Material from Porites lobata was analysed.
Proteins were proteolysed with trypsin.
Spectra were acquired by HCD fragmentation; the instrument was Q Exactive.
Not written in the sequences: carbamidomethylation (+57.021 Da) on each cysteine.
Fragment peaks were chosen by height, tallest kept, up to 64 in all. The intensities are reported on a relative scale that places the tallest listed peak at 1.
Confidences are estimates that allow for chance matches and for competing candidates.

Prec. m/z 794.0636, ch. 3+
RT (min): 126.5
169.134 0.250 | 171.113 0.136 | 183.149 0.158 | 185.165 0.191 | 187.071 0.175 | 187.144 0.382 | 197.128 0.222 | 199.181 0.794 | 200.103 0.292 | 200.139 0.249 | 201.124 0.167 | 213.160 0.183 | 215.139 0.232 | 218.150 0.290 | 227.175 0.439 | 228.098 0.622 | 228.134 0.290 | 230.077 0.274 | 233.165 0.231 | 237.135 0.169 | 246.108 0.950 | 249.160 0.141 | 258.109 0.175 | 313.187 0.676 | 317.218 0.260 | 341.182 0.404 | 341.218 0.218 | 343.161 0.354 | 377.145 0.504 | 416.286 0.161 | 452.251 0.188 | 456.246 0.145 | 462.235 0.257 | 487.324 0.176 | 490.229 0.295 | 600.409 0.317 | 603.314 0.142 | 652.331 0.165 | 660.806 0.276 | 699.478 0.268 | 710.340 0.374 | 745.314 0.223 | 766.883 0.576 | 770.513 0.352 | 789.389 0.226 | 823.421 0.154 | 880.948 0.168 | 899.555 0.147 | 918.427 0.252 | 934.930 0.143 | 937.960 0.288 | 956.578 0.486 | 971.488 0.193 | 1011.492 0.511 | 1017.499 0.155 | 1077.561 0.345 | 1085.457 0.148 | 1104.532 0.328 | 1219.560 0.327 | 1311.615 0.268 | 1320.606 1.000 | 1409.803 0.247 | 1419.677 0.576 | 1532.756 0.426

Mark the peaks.
y12 = 1320.606, b3 = 246.108, internal IL-CO = 199.181, b3-H2O = 228.098, y13 = 1419.677, y14^2 = 766.883, y18^2 = 1011.492, internal FDN = 377.145, internal IL = 227.175, y14 = 1532.756, b4-H2O = 341.182, internal TI-CO = 187.144, y13^2 = 710.340, internal DNI = 343.161, y10 = 1104.532, y11 = 1219.560, internal IFDN = 490.229, internal NI = 228.134, y2 = 218.150, y17^2 = 937.960, y12^2 = 660.806, internal DN = 230.077, y8 = 918.427, y2-H2O = 200.139, internal TI = 215.139, y7 = 789.389, internal TI-H2O = 197.128, internal NIL = 341.218, internal LV-CO = 185.165, y4 = 452.251, internal LV = 213.160, y2-NH3 = 201.124, y6 = 652.331, y9 = 1017.499, y15^2 = 823.421, internal DNIL = 456.246

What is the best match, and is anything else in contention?
SGTIFDNILVTDSVEHAESFAK
Posterior probability: 99%

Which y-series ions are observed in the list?
y2, y4, y6, y7, y8, y9, y10, y11, y12, y13, y14, y15, y17 and y18.